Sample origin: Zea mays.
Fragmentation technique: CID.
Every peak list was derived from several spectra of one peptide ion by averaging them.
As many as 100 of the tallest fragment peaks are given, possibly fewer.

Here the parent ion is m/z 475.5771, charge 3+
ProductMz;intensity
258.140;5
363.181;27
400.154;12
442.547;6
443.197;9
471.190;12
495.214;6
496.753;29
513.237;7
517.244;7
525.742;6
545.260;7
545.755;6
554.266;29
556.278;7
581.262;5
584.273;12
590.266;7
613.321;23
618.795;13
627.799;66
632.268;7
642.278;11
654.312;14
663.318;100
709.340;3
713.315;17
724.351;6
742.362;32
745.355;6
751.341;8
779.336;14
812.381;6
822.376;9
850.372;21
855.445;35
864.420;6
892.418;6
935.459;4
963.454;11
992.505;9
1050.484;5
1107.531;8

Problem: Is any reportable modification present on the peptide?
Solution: No, none to report.

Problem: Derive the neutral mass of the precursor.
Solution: Neutral mass: 1423.709 Da; formula: (m/z − 1.00728) × 3.

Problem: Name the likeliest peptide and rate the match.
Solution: VAFDHLEHISEK
P(correct): 0.99
Close rivals: none

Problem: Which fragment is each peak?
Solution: 363.18 -> y3 | 613.32 -> y5 | 742.36 -> y6 | 855.45 -> y7 | 992.51 -> y8 | 496.75 -> y8(2+) | 1107.53 -> y9 | 554.27 -> y9(2+) | 627.80 -> y10(2+) | 663.32 -> y11(2+) | 442.55 -> y11(3+) | 812.38 -> b7 | 258.14 -> y2-H2O | 724.35 -> y6-H2O | 545.26 -> y9-H2O(2+) | 545.76 -> y9-NH3(2+) | 618.80 -> y10-H2O(2+) | 654.31 -> y11-H2O(2+) | 400.15 -> internal FDH | 471.19 -> internal AFDH | 495.21 -> internal DHLE | 513.24 -> internal FDHL | 517.24 -> internal HLEH